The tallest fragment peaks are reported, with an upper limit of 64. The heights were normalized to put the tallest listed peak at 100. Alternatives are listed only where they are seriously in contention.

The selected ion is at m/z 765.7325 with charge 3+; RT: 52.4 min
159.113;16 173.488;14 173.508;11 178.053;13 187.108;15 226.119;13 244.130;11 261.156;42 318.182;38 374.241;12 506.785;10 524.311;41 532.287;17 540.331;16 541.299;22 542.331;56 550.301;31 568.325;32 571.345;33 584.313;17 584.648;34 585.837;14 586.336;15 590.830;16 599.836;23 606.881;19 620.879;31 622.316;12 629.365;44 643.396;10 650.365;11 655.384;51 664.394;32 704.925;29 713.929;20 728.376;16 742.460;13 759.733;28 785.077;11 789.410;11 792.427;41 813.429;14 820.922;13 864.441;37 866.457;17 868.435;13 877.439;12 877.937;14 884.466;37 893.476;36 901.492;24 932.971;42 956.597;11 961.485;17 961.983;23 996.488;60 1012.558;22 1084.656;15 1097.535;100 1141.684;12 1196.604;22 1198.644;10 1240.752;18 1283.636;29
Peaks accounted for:
261.16 → y2+
374.24 → y3+
542.33 → y5+
629.37 → y6+
792.43 → y7+
893.48 → y8+
996.49 → y9+
1097.54 → y10+
1196.60 → y11+
1283.64 → y12+
820.92 → y16++
864.44 → y17++
932.97 → y18++
318.18 → b3+
568.33 → b5+
813.43 → b8+
884.47 → b9+
1012.56 → b10+
506.79 → b10++
550.30 → b11++
599.84 → b12++
650.37 → b13++
877.44 → b17++
961.49 → b19++
244.13 → y2-NH3+
866.46 → b9-H2O+
541.30 → b11-H2O++
590.83 → b12-H2O++
868.44 → b17-H2O++
540.33 → a5+
759.73 → precursor-H2O+++
159.11 → internal SV-CO
187.11 → internal SV
877.94 → b17++ isotope
961.98 → b19++ isotope
Sequence: LGFLHSGTAKSVTCTYSPALNK
P(correct): 99%
Modified residues: none | Calculated monoisotopic mass: 2294.1729 Da | Mass error: +1.2 ppm | Share of listed intensity explained: 63% | Bond coverage: 16 of 21 | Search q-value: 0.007 | From protein: Cellular tumor antigen p53 (TP53, P04637) | Species: Homo sapiens | Measured neutral mass: 2294.176 Da | Order taken from the database: L1-F3, G7-T8, P18-A19, N21-K22

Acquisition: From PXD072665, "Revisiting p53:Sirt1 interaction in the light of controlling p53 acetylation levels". Material from Homo sapiens was analysed. Sample details: material: recombinant acetylated p53 with Sirt1; genotype: p53 wild type (tetrameric), acetylated by p300; treatment: Sirt1 deacetylation with NAD+; time: 0 min after Sirt1 addition; extract: ArgC digest. Which fragmentation method? HCD.